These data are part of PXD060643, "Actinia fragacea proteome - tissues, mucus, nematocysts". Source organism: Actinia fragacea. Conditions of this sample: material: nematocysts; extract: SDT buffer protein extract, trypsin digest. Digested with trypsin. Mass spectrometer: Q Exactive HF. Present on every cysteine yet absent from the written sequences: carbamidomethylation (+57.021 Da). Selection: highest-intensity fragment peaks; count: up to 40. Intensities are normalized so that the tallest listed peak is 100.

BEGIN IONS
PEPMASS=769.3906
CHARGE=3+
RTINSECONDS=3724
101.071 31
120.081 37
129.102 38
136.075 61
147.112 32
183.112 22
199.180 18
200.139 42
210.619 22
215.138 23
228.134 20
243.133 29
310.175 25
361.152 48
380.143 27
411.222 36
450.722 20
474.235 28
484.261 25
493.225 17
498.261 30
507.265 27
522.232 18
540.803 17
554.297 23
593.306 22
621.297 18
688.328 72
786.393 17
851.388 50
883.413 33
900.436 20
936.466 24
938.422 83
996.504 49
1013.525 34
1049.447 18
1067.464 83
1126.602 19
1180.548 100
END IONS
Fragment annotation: y(1) +K at 147.112, y(2) +Y at 310.175, y(3) +T at 411.222, y(6) +GGY at 688.328, y(7) +Y at 851.388, y(8) +S at 938.422, y(9) +E at 1067.464, y(10) +L at 1180.548, b(2) +QV at 228.134, b(8) at 900.436, b(8)²⁺ at 450.722, b(9) +L at 1013.525, b(9)²⁺ at 507.265, b(10) +I at 1126.602, y(1)-H2O at 129.102, y(9)-H2O at 1049.447, b(8)-NH3 at 883.413, b(9)-NH3 at 996.504, b(9)-H2O²⁺ at 498.261, a(1) at 101.071, a(2) at 200.139, int. LE-CO at 215.138, int. LE at 243.133, int. ESY at 380.143, int. LESY at 493.225, imm(Y) at 136.075
Leading candidate: QVTDKVNDLILESYGGYTYK (prob. 99%)
Mods: none | Molecular formula: C104H160N24O35 | Theoretical neutral mass: 2305.1478 Da | Share of listed intensity explained: 75% | Backbone bonds with an ion: 11 of 19 | From protein: Amine oxidase (LOC116308551, A0A6P8J5B0) | Protein positions: 214-233